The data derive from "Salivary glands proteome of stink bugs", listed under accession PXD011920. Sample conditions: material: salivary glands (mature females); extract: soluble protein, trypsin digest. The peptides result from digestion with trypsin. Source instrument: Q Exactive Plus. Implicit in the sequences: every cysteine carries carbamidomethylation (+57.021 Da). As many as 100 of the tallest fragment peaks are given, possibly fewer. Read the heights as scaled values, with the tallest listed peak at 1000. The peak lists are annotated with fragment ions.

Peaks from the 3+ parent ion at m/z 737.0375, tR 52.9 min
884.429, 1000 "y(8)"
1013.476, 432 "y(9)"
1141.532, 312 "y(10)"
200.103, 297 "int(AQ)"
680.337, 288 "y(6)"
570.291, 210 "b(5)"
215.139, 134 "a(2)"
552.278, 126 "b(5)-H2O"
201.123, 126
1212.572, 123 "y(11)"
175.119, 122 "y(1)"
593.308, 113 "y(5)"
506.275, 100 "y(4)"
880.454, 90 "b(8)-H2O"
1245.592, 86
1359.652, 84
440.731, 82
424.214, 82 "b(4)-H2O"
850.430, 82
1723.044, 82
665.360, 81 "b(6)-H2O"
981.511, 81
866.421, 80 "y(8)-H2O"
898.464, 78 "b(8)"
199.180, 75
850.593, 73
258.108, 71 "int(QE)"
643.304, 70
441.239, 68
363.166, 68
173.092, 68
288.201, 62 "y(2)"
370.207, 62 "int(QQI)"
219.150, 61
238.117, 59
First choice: ELAQQIQSVAQEFGSSSMIR
Probability correct: 99%
Close rivals: nothing close
PTMs: none; Monoisotopic mass: 2208.0845 Da; Precursor mass error: +2.8 ppm